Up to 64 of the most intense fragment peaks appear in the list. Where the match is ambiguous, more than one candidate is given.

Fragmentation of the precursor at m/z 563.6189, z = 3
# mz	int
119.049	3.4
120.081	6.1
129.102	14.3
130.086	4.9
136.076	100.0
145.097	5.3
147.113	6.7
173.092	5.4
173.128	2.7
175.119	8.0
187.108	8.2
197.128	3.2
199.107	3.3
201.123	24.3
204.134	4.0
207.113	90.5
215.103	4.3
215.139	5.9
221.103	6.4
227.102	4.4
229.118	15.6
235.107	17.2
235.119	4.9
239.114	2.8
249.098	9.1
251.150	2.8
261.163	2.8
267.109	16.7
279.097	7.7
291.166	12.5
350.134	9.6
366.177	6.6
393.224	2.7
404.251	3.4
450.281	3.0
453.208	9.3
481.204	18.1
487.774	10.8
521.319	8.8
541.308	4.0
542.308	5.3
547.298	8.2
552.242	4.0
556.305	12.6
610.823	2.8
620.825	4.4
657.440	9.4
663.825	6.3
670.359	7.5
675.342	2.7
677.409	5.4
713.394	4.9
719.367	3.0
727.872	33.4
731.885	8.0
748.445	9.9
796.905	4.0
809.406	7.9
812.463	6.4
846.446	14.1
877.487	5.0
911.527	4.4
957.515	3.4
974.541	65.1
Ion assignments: none
Top candidate: no confident match

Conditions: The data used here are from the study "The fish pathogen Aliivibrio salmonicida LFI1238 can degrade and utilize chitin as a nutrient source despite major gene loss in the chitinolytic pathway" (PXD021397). Sample species: Aliivibrio salmonicida LFI1238. Conditions of this sample: strain: LFI1238; medium: minimal medium with 1% beta-chitin as sole carbon source; time: mid-exponential phase. The protein sample was treated with trypsin for digestion. For these measurements the instrument was Q Exactive and fragmentation was done by HCD.